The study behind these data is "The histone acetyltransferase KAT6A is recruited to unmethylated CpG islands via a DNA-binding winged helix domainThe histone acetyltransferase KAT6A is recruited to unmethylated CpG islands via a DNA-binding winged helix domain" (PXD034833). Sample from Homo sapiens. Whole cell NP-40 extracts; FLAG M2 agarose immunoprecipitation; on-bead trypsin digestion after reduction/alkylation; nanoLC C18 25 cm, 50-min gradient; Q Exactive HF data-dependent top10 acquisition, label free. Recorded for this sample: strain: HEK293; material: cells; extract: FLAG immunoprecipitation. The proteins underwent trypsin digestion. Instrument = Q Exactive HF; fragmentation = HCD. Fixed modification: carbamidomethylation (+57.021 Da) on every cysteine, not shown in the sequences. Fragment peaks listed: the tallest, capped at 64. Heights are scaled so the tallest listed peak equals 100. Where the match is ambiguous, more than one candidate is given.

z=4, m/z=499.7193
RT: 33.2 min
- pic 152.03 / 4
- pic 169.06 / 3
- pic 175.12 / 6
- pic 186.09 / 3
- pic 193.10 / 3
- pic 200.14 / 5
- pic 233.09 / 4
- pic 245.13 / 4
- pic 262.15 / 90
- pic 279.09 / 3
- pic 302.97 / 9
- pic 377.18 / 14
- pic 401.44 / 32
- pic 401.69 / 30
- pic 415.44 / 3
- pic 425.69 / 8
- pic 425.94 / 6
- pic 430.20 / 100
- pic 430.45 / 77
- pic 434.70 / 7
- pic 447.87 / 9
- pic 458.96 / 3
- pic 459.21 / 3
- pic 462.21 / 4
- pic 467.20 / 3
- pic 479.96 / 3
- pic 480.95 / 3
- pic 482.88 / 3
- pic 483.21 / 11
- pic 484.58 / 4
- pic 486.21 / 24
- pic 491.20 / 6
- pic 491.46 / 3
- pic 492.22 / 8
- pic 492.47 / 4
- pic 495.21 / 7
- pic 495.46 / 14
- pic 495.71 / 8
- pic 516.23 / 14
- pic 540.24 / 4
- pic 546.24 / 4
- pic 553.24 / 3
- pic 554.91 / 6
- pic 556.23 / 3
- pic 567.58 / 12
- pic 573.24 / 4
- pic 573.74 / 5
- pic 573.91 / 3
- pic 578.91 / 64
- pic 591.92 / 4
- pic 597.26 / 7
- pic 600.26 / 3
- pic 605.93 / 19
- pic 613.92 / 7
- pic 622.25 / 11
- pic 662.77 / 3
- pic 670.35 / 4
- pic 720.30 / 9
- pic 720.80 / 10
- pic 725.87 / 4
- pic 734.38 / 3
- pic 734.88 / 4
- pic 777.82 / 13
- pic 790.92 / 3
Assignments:
175.12  y1
262.15  y2
377.18  y3
540.24  y4
597.26  y5
434.70  y7^2
516.23  y8^2
573.74  y9^2
482.88  y12^3
401.44  y13^4
430.20  y14^4
458.96  y15^4
279.09  b2
425.69  b7^2
483.21  b8^2
622.25  b10^2
467.20  b11^3
486.21  b12^3
578.91  b14^3
245.13  y2-17
556.23  b9-17^2
720.30  b12-17^2
495.21  p-18^4
495.46  p-17^4
492.22  internal YDRG
401.69  y13^4 isotope
430.45  y14^4 isotope
459.21  y15^4 isotope
495.71  p-17^4 isotope
720.80  b12-17^2 isotope
Proposed peptide: YDDRGSRDYDRGYDSR
Est. probability: 99%
Other contenders: none
Modified residues: none | Chemical formula: C81H118N28O32 | Precursor error: +0.7 ppm | Stretches of unproven order: G5-R7